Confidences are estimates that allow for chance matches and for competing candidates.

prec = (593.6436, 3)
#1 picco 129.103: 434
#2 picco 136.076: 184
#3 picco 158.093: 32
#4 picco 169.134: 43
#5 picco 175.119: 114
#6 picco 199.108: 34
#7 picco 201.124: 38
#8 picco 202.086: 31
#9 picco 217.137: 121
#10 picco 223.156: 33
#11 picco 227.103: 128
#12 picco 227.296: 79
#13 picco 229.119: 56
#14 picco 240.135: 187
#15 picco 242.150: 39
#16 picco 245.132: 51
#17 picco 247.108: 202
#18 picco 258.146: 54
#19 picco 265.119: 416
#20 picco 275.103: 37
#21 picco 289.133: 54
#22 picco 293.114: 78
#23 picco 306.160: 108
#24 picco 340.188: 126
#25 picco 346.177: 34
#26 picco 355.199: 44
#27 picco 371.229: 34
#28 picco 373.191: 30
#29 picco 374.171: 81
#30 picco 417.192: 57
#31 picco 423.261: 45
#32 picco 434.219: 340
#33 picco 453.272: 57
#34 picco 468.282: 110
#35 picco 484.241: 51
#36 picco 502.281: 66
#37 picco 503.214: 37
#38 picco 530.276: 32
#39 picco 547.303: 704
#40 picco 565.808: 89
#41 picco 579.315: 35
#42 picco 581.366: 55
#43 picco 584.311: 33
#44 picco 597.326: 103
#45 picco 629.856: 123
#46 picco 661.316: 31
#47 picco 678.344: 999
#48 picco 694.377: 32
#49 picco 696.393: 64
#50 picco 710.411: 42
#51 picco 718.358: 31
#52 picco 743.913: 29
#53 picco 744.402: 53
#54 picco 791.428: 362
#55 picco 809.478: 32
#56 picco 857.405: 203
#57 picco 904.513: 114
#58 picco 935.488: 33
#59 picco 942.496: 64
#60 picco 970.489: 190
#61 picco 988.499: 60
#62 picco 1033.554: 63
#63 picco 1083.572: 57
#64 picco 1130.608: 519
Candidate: EYVEKPELLMLQMR
Probability: 0.99
Also possible: nothing close
Intensity explained: 81%; Bond coverage: 12 of 13; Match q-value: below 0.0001; Precursor neutral mass: 1777.909 Da
Peak assignments: 136.076 is imm. Y; 158.093 is y1-NH3; 175.119 is y1; 199.108 is PE-CO internal; 201.124 is VE-CO internal; 217.137 is LM-CO internal; 227.103 is PE internal; 229.119 is VE internal; 240.135 is EK-H2O internal; 242.150 is LQ internal; 245.132 is LM internal; 258.146 is EK internal; 265.119 is a2; 275.103 is b2-H2O; 289.133 is y2-NH3; 293.114 is b2; 306.160 is y2; 340.188 is PEL internal; 355.199 is EKP internal; 373.191 is MLQ internal; 374.171 is b3-H2O; 417.192 is y3-NH3; 434.219 is y3; 453.272 is PELL internal; 468.282 is KPEL internal; 484.241 is EKPE internal; 503.214 is b4-H2O; 530.276 is y4-NH3; 547.303 is y4; 565.808 is y9++; 584.311 is PELLM internal; 629.856 is y10++; 661.316 is y5-NH3; 678.344 is y5; 694.377 is y11++; 743.913 is y12++; 791.428 is y6; 857.405 is b7-H2O; 904.513 is y7; 970.489 is b8-H2O; 988.499 is b8; 1033.554 is y8; 1083.572 is b9-H2O; 1130.608 is y9

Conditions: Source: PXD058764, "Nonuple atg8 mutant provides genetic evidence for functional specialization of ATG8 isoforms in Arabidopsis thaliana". Sampled organism(s): Arabidopsis thaliana. Recorded for this sample: strain: Col-0; material: seedlings, 7-day-old; extract: streptavidin pull-down of biotinylated proteins, on-bead trypsin digest. Proteins were proteolysed with trypsin. The fragmentation method was HCD, and the measurements were made on Orbitrap Exploris 480.